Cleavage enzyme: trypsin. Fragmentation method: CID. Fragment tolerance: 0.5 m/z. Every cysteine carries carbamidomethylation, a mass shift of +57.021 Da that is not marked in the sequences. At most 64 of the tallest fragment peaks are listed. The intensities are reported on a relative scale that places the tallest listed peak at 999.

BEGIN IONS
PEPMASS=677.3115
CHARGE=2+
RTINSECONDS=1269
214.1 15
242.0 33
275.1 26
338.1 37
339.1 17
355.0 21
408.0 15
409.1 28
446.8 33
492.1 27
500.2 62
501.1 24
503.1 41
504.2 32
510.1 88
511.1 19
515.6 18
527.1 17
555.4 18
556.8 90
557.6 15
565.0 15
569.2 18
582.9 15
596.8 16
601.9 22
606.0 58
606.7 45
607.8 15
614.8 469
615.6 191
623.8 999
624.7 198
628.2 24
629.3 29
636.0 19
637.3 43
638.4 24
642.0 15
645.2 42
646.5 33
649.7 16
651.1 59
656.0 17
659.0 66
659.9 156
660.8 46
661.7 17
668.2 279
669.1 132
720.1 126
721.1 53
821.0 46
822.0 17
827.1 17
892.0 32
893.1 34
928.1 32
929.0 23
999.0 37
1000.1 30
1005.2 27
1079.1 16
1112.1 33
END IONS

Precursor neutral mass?
1352.608 Da, which is the difference m/z − 1.00728 multiplied by 2.

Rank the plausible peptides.
QIISTCM[Oxidation]NDQK [95%]

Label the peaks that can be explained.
[(668.2, "prec-18^2"), (556.8, "y9^2"), (651.1, "y5"), (338.1, "b3-17"), (999.0, "y8"), (1112.1, "y9"), (242.0, "b2"), (1000.1, "y8 iso1"), (275.1, "y2"), (355.0, "b3")]

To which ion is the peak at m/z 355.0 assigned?
The ion b3 accounts for m/z 355.0: the first 3 residues (QII), charge 1+.